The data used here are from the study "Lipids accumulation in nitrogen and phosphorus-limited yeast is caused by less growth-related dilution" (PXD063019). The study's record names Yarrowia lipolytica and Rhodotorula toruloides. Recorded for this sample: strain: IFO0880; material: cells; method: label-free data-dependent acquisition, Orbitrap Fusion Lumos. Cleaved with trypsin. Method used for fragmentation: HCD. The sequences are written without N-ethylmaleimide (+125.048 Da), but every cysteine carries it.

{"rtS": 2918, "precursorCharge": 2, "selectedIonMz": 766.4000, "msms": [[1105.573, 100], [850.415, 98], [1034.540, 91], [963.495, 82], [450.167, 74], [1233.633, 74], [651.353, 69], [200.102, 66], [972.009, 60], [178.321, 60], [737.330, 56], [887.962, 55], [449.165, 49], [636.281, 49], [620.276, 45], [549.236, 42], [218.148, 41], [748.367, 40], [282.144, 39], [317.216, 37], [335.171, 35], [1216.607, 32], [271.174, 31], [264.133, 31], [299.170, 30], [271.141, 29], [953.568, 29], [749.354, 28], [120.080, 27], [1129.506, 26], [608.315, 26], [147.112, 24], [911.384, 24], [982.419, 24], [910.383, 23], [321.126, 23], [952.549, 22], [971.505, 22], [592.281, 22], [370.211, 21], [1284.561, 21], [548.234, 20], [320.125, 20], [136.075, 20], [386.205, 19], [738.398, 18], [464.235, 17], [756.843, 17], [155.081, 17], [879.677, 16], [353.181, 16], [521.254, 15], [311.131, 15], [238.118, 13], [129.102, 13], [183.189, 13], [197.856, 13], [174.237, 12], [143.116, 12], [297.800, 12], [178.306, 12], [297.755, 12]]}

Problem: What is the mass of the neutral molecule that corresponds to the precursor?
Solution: 1530.785 Da [(m/z − 1.00728) × 2].

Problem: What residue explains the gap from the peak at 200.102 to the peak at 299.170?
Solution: gap=99.068; residue=valine (V); residue mass=99.068

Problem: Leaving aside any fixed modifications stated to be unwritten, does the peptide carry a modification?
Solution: No, none.

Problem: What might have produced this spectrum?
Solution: GAAVQAAILTGDTSEK - secure, 99%

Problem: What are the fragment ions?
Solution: [(147.112, "y1 +K"), (464.235, "y4 +TSE"), (636.281, "y6 +GD"), (737.330, "y7 +T"), (850.415, "y8 +L"), (963.495, "y9 +I"), (1034.540, "y10 +A"), (1105.573, "y11 +A"), (1233.633, "y12 +Q"), (200.102, "b3 +GAA"), (299.170, "b4 +V"), (129.102, "y1-18"), (1216.607, "y12-17"), (608.315, "y12-18^2"), (271.174, "a4"), (271.141, "int. QAA"), (370.211, "int. AAVQ")]